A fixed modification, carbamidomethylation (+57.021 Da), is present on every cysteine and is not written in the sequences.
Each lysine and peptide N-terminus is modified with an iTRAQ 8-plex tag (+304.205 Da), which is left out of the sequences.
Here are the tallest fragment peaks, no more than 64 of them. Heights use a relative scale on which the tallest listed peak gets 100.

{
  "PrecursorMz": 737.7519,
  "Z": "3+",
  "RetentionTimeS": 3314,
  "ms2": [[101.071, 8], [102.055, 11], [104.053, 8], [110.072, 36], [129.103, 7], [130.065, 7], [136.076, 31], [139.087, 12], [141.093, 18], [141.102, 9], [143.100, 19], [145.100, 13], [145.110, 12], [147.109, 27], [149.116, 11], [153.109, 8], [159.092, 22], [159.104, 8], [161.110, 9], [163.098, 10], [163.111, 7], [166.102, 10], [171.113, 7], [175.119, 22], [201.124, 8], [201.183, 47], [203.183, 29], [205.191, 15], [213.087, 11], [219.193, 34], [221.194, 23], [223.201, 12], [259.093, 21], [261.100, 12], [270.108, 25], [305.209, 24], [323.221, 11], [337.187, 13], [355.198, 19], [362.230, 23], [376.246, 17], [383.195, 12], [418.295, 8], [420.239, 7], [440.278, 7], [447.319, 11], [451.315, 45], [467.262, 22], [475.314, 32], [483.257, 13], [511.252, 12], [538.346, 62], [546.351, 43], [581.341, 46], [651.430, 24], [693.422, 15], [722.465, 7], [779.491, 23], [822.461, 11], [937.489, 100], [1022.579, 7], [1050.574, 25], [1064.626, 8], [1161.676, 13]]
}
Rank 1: GIAFEDVPN[Deamidated]GLAALSK (confidence 90%)
Mods: deamidation on N9
Molecular formula: C86[13C]14H163N23[15N]2O30
Calculated monoisotopic mass: 2210.2408 Da
Mass error: -3.1 ppm
Intensity explained: 35%
Measured neutral mass: 2210.234 Da
Stretches of unproven order: V7-A12
Fragment ions: imm. E (102.055), internal PN[Deamidated]G (270.108), cleaved tag (305.209), b1+ (362.230), a2+ (447.319), y1+ (451.315), b2+ (475.314), y2+ (538.346), b3+ (546.351), y3+ (651.430), b4+ (693.422), y4+ (722.465), b5+ (822.461), b6+ (937.489)

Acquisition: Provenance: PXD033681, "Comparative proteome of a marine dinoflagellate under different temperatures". Sample organism: Prorocentrum donghaiense. The study asks how temperature changes the proteome of the marine dinoflagellate Prorocentrum donghaiense. Cultures were acclimated semi-continuously at 19, 22, 25 and 28 °C, and two biological replicates per temperature were combined in one iTRAQ 8-plex set that was fractionated before LC-MS/MS. Proteins were proteolysed with trypsin. The spectra come from Q Exactive, and fragmentation was by HCD.